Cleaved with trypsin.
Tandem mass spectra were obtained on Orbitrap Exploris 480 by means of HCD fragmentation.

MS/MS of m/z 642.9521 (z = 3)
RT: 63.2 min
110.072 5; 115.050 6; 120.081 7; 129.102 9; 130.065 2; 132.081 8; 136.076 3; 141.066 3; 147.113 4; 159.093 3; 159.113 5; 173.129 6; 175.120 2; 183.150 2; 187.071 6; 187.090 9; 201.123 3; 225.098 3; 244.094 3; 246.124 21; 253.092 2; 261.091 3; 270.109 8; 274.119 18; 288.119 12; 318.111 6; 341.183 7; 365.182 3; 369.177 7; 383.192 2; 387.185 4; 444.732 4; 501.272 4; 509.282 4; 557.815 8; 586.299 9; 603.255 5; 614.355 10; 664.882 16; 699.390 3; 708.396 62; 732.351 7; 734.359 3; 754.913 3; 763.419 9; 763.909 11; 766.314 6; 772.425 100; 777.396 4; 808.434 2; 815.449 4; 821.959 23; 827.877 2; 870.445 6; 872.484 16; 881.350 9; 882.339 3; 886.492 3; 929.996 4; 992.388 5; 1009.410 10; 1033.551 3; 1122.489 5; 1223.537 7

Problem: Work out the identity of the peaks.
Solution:
147.113 → y1+
387.185 → y3+
603.255 → y5+
766.314 → y6+
881.350 → y7+
1009.410 → y8+
1122.489 → y9+
1223.537 → y10+
274.119 → b2+
129.102 → y1-H2O+
992.388 → y8-NH3+
246.124 → a2+
110.072 → imm(H)
136.076 → imm(Y)
159.093 → imm(W)

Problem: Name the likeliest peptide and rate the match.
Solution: SWMEGLTLQDYSEHCK
Est. probability: 0.99

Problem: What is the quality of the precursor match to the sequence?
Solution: The error is +2.9 ppm relative to the theoretical m/z of 642.9502.

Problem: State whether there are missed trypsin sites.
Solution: Missed cleavages: none.

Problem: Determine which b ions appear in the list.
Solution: b2.